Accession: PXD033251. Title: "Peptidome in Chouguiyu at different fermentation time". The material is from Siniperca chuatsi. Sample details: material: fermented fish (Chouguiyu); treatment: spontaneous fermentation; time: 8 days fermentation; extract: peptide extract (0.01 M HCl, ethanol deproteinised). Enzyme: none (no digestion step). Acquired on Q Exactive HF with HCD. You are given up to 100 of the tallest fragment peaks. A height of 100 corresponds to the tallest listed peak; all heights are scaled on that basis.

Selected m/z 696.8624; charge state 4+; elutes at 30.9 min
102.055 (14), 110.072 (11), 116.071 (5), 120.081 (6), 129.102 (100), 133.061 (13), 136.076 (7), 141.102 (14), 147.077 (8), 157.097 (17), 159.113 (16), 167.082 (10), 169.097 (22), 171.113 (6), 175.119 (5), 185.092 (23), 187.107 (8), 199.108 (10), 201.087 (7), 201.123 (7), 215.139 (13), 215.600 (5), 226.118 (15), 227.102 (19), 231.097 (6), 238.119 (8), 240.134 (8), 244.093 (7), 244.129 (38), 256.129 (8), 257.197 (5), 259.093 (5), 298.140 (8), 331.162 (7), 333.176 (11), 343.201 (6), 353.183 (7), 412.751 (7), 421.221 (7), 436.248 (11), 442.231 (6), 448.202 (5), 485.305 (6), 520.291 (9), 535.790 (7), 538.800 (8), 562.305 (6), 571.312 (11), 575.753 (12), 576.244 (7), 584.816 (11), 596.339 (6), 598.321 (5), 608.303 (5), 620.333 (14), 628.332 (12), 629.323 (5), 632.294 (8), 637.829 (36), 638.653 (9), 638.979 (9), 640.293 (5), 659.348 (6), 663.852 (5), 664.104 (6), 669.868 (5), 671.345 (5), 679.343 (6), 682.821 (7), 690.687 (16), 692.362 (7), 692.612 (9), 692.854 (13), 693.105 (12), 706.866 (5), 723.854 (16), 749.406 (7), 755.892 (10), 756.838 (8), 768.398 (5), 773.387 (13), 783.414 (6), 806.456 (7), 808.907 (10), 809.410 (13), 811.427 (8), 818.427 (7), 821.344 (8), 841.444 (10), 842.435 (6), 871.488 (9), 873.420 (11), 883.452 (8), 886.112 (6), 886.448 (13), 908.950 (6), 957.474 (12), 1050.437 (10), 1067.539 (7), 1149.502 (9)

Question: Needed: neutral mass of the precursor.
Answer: 2783.420 Da, the result of (m/z minus 1.00728) times 4.

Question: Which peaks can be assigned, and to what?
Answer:
102.055  Imm-E
129.102  b2++
215.600  y4-H2O++
257.197  b2
298.140  int EPA
333.176  y3
436.248  b7++
448.202  y4
485.305  b4
520.291  b9++
584.816  b10++
620.333  b11++
637.829  y10++
638.653  y17+++
669.868  b12++
692.362  precursor-H2O++++
692.612  precursor-H2O++++ isotope
723.854  y12++
755.892  b14++
773.387  y13++
808.907  y14++
809.410  y14++ isotope
871.488  b7
873.420  y15++
886.112  y23+++
886.448  y23+++ isotope
908.950  y16++
957.474  y17++

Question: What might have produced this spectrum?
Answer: KKEVKEEPAEAVGDWRKNIEDKAD
Reliability: near certain, 99%

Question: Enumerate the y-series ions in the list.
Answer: y3, y4, y10, y12, y13, y14, y15, y16, y17 and y23.

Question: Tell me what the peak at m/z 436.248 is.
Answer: At m/z 436.248 the ion is b7++, which denotes the first 7 residues (KKEVKEE), charge 2+.

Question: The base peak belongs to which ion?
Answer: Peak m/z 129.102 -> b2++: the first 2 residues (KK), charge 2+.

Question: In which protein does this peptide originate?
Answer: Troponin I (B9VJM2), residues 140 to 163.